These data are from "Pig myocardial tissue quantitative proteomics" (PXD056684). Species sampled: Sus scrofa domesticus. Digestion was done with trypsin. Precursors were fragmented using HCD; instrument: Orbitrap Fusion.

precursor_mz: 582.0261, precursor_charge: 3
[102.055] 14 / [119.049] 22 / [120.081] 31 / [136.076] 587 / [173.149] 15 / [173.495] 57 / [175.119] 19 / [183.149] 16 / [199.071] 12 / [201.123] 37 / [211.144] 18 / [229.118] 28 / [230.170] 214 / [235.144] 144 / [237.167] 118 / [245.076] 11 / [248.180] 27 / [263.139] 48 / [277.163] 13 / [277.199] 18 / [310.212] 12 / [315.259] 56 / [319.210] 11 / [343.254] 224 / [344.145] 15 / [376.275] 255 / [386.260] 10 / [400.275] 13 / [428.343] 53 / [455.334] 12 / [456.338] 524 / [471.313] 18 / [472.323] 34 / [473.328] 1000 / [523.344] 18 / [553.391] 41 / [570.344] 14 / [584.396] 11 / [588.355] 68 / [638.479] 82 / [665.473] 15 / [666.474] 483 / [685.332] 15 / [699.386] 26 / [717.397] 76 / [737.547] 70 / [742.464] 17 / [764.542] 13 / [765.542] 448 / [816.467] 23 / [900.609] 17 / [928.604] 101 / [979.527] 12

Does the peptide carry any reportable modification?
Yes (a TMT 6/10/11-plex tag on the N-terminus and a TMT 6/10/11-plex tag on K11).

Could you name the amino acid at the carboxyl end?
Lysine, i.e. K.

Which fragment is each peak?
376.275 is y1, 473.328 is y2, 237.167 is y2 2+, 588.355 is y3, 717.397 is y4, 816.467 is y5, 979.527 is y6, 343.254 is b1, 456.338 is b2, 553.391 is b3, 666.474 is b4, 765.542 is b5, 928.604 is b6, 570.344 is y3-H2O, 699.386 is y4-H2O, 315.259 is a1, 428.343 is a2, 638.479 is a4, 737.547 is a5, 900.609 is a6, 183.149 is int. IP-CO, 201.123 is int. VE-CO, 211.144 is int. IP, 229.118 is int. VE, 235.144 is int. VY-CO, 245.076 is int. ED, 263.139 is int. VY, 310.212 is int. PLV, 344.145 is int. VED, 102.055 is immonium E, 136.076 is immonium Y, 230.170 is tag ion

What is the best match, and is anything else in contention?
- (+229.16)-LIPLVYVEDPK(+229.16), 0.99